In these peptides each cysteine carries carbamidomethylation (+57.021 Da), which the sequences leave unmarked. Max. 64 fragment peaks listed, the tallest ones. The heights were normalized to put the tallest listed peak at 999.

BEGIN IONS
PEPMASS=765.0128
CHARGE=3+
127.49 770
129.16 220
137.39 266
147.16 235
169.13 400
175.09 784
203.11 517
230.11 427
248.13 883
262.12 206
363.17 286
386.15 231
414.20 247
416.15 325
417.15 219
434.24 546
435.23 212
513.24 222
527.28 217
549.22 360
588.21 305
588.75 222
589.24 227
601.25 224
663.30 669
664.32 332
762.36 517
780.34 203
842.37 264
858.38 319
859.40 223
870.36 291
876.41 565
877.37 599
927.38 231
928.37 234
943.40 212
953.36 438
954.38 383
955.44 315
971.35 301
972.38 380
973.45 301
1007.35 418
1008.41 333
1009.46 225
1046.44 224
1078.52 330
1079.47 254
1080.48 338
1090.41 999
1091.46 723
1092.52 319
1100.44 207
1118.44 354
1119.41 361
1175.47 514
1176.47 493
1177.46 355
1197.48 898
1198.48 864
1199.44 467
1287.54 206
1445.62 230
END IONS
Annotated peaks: 147.16 = y1 +K, 248.13 = y2 +T, 363.17 = y3 +D, 434.24 = y4 +A, 549.22 = y5 +D, 663.30 = y6 +N, 762.36 = y7 +V, 876.41 = y8 +N, 1007.35 = y9 +M, 1078.52 = y10 +A, 1175.47 = y11 +P, 588.21 = y11^2, 972.38 = y18^2, 1046.44 = y19^2 +F, 203.11 = b2 +AM, 601.25 = b5 +FND(na), 870.36 = b8 +GVL, 971.35 = b9 +T, 1118.44 = b10 +F, 129.16 = y1-18, 1100.44 = b10-18, 175.09 = a2, 842.37 = a8, 943.40 = a9, 435.23 = y4 13C, 664.32 = y6 13C, 1008.41 = y9 13C, 1079.47 = y10 13C
Top hit: AMFNDGVLTFPAMNVNDADTK with a sodium ion in place of a proton (+21.982 Da); the site is not settled
Confidence: 90%
From protein: Adenosylhomocysteinase (ahcY, Q111K6) | Position in protein: 167-187 | Precursor neutral mass: 2292.017 Da

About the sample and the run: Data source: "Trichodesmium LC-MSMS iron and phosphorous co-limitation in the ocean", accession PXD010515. Sample: Trichodesmium erythraeum IMS101. Trichodesmium erythraeum IMS101 was grown under replete, iron-limited, phosphorus-limited and Fe/P co-limited conditions. Cell lines had been selected under 380 or 750 ppm CO2 for about 7 years. The study compares label-free proteomes across nutrient and CO2 treatments with three biological replicates each. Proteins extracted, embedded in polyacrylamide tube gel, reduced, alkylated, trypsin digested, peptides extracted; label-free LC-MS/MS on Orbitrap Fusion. Protease for the digest: trypsin. The measurements were made on Orbitrap Fusion. MS2 resolution: low (0.5 m/z tolerance).